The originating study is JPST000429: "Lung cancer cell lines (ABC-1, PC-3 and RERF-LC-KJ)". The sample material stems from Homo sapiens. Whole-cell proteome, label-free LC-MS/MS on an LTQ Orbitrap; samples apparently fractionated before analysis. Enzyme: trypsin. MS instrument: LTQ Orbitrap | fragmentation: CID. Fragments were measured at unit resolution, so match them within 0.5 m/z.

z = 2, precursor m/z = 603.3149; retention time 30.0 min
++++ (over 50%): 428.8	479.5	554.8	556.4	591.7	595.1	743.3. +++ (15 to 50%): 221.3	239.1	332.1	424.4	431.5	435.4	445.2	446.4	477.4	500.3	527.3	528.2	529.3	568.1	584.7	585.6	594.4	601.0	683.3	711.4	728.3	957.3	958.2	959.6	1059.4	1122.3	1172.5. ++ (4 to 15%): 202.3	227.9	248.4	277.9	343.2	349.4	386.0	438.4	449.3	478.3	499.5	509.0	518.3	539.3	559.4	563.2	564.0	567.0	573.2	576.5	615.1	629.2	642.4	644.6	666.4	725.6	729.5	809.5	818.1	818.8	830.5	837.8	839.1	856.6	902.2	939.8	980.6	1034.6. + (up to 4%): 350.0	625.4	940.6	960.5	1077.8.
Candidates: {"QNSVADTNKTK": 0.85}
Calculated mass: 1204.6048 Da
Precursor mass error: +8.7 ppm
Share of listed intensity explained: 19%
Bonds covered: 6 of 10
Source protein: Phosphatidylinositol-3-phosphate phosphatase MTMR1 (MTMR1, Q13613)
Location: 344-354
Organism: Homo sapiens
Order not shown by the fragments: N2-V4, T7-K9
Interpreted peaks: 595.1: precursor-NH3 2+, 428.8: b4, 958.2: b9, 1059.4: b10, 500.3: b5, 594.4: precursor-H2O 2+, 615.1: b6, 539.3: y10 2+, 573.2: y5-H2O